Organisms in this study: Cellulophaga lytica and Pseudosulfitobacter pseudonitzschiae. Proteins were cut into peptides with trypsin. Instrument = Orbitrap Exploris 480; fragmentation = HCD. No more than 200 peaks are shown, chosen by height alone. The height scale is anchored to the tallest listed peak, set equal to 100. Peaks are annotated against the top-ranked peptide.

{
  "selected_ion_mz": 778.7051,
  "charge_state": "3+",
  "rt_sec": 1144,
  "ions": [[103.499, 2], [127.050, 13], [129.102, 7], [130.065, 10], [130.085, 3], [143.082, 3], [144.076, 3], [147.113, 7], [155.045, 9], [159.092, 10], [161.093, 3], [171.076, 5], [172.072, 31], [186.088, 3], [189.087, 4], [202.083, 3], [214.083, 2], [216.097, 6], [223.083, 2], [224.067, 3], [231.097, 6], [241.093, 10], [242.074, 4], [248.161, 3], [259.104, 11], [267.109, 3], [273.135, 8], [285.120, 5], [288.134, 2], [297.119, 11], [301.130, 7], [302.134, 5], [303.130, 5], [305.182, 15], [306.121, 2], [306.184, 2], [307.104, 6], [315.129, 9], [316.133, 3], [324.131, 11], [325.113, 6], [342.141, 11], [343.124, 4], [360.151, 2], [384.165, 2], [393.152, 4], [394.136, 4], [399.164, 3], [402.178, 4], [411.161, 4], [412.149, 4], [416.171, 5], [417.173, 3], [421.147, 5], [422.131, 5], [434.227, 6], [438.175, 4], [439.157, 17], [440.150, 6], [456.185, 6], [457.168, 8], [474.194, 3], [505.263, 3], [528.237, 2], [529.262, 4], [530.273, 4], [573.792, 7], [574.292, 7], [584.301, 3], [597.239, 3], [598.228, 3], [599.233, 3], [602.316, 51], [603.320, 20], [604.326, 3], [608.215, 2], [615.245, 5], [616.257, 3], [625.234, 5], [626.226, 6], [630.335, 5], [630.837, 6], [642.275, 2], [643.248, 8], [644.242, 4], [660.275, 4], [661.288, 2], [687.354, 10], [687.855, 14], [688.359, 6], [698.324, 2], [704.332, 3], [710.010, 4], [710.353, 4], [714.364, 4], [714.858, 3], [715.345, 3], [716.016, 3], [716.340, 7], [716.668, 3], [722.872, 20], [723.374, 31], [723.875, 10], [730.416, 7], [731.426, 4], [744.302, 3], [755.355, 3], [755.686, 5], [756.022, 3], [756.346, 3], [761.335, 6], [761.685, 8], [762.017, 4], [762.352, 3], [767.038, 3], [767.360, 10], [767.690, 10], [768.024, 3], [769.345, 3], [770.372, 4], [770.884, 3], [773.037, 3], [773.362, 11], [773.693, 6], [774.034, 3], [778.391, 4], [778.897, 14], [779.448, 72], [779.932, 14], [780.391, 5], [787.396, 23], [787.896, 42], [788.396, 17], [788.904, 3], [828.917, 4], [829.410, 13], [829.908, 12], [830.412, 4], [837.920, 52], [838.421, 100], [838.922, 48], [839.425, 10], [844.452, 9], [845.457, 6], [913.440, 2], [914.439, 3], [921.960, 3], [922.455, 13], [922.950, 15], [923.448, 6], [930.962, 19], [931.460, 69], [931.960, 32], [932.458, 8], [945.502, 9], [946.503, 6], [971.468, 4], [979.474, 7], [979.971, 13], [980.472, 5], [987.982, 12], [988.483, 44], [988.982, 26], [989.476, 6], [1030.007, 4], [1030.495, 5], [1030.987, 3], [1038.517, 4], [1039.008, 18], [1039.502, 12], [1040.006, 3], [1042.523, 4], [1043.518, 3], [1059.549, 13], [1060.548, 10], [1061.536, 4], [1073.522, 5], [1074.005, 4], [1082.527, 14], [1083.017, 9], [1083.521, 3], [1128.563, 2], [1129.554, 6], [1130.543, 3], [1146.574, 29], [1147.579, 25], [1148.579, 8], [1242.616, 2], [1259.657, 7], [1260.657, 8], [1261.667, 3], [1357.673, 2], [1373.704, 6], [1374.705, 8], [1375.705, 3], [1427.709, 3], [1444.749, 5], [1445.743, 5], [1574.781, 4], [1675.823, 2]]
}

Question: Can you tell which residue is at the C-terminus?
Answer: It is lysine (K).

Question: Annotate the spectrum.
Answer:
147.113 → y1 +K
248.161 → y2 +T
305.182 → y3 +G
434.227 → y4 +E
505.263 → y5 +A
602.316 → y6 +P
730.416 → y7 +K
844.452 → y8 +N
945.502 → y9 +T
1059.549 → y10 +N
530.273 → y10²⁺
1146.574 → y11 +S
573.792 → y11²⁺
1259.657 → y12 +L
630.335 → y12²⁺
1373.704 → y13 +N
687.354 → y13²⁺
1444.749 → y14 +A
722.872 → y14²⁺
787.396 → y15²⁺ +E
837.920 → y16²⁺ +T
930.962 → y17²⁺ +W
987.982 → y18²⁺ +N
1038.517 → y19²⁺ +T
172.072 → b2 +GN
259.104 → b3 +S
360.151 → b4 +T
474.194 → b5 +N
660.275 → b6 +W
129.102 → y1-H2O
130.085 → y1-NH3
584.301 → y6-H2O
1042.523 → y10-NH3
1128.563 → y11-H2O
1129.554 → y11-NH3
1427.709 → y14-NH3
714.364 → y14-NH3²⁺
828.917 → y16-H2O²⁺
829.410 → y16-NH3²⁺
921.960 → y17-H2O²⁺
922.455 → y17-NH3²⁺
979.474 → y18-NH3²⁺
1073.522 → y20-NH3²⁺
1130.543 → y21-NH3²⁺
155.045 → b2-NH3
241.093 → b3-H2O
242.074 → b3-NH3
342.141 → b4-H2O
343.124 → b4-NH3
456.185 → b5-H2O
457.168 → b5-NH3
643.248 → b6-NH3
744.302 → b7-NH3
144.076 → a2
773.037 → prec-NH3³⁺
161.093 → internal ST-CO
171.076 → internal ST-H2O
186.088 → internal AN
189.087 → internal ST
202.083 → internal NS
216.097 → internal TN
231.097 → internal TE
273.135 → internal NW-CO
285.120 → internal NST-H2O
288.134 → internal WT
297.119 → internal EAN-H2O
301.130 → internal NW
302.134 → internal TEA
303.130 → internal NST
315.129 → internal EAN
384.165 → internal TNW-H2O
402.178 → internal TNW
417.173 → internal NSTN
159.092 → imm W
306.184 → y3 isotope
316.133 → internal EAN isotope
574.292 → y11²⁺ isotope
603.320 → y6 isotope
604.326 → y6 2nd isotope
630.837 → y12²⁺ isotope
687.855 → y13²⁺ isotope
688.359 → y13²⁺ 2nd isotope
723.374 → y14²⁺ isotope
723.875 → y14²⁺ 2nd isotope
731.426 → y7 isotope
787.896 → y15²⁺ isotope
788.396 → y15²⁺ 2nd isotope
788.904 → y15²⁺ 3rd isotope
829.908 → y16-NH3²⁺ isotope
830.412 → y16-NH3²⁺ 2nd isotope
838.421 → y16²⁺ isotope
838.922 → y16²⁺ 2nd isotope
839.425 → y16²⁺ 3rd isotope
845.457 → y8 isotope
922.950 → y17-NH3²⁺ isotope
923.448 → y17-NH3²⁺ 2nd isotope
946.503 → y9 isotope
979.971 → y18-NH3²⁺ isotope
980.472 → y18-NH3²⁺ 2nd isotope
1043.518 → y10-NH3 isotope
1060.548 → y10 isotope
1147.579 → y11 isotope
1148.579 → y11 2nd isotope
1260.657 → y12 isotope
1261.667 → y12 2nd isotope
1374.705 → y13 isotope
1375.705 → y13 2nd isotope
1445.743 → y14 isotope

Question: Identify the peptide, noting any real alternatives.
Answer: GNSTNWTEANLSNTNKPAEGTK
Match confidence: 0.99

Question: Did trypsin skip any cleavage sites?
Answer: The peptide contains none.

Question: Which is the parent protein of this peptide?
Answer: Carbohydrate binding family 6 (Celly_3114, F0RDX6, Cellulophaga lytica), residues 716 to 737.